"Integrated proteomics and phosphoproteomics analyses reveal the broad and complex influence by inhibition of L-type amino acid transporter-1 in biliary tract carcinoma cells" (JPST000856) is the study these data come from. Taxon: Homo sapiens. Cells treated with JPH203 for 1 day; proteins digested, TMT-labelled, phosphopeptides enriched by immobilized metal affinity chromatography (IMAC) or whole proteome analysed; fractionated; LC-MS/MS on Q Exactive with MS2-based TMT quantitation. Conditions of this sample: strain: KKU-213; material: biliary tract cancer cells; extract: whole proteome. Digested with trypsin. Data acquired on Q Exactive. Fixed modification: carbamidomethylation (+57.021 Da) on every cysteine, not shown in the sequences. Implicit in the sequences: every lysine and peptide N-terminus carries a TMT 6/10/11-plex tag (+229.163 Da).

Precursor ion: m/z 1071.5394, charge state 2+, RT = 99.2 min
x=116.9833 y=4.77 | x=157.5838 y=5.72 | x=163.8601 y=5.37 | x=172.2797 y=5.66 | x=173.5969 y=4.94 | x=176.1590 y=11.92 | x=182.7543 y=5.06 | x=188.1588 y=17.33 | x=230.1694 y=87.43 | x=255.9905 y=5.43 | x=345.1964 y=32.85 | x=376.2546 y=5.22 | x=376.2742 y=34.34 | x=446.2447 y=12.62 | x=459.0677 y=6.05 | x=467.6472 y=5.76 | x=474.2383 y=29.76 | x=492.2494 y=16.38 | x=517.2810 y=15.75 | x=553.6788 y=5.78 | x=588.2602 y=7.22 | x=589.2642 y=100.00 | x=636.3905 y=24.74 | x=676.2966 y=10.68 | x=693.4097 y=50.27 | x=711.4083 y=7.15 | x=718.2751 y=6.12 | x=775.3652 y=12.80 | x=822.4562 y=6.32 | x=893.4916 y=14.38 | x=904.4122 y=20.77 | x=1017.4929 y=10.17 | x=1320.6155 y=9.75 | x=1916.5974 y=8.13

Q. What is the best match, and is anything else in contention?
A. DEN[Deamidated]SVELTMAEGPYK (confidence 0.99)

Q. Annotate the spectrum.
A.
| m/z | ion |
|---|---|
| 376.2742 | y1 |
| 636.3905 | y3 |
| 693.4097 | y4 |
| 822.4562 | y5 |
| 893.4916 | y6 |
| 345.1964 | b1 |
| 474.2383 | b2 |
| 589.2642 | b3 |
| 676.2966 | b4 |
| 775.3652 | b5 |
| 904.4122 | b6 |
| 1017.4929 | b7 |
| 1320.6155 | b10 |
| 446.2447 | a2 |
| 230.1694 | intact tag |

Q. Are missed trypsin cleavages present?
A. None present.

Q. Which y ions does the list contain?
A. y1, y3, y4, y5 and y6.

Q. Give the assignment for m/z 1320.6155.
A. m/z 1320.6155 corresponds to b10, i.e. the first 10 residues (DENSVELTMA), charge 1+.